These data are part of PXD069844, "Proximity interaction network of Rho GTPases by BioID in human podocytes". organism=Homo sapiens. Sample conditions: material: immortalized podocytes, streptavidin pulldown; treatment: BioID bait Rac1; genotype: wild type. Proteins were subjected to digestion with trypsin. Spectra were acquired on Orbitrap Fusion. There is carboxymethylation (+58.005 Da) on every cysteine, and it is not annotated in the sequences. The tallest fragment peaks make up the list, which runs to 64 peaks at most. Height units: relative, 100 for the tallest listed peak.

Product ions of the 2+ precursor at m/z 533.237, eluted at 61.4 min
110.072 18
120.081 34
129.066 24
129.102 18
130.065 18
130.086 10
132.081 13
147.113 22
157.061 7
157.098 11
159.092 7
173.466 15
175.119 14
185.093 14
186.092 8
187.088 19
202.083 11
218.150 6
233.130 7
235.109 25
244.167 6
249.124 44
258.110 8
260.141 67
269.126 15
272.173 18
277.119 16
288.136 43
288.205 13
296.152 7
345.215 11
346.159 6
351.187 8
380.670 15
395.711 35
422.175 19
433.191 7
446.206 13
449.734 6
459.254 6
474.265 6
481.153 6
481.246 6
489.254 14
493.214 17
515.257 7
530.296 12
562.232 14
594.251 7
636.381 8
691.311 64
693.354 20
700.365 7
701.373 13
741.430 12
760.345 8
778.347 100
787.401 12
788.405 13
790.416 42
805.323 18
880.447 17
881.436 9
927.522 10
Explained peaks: 778.35 -> y8 | 260.14 -> a2 | 691.31 -> y7 | 288.14 -> b2 | 147.11 -> y1 | 422.18 -> y4 | 805.32 -> b7 | 129.10 -> y1-H2O | 493.21 -> y5 | 380.67 -> y8-H2O 2+ | 130.09 -> y1-NH3 | 760.35 -> y8-H2O | 594.25 -> y6 | 159.09 -> W immonium | 346.16 -> y7 2+
Hits:
#1 TWSPTACGGK (prob. 0.99)
Mods: only the fixed ones
Molecular formula: C45H68N12O16S
Explained intensity: 38%
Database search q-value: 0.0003
Protein: SH2 domain-containing adapter protein B (SHB, Q15464)
Measured neutral mass: 1064.459 Da
Residues whose order the peaks leave open: T1-W2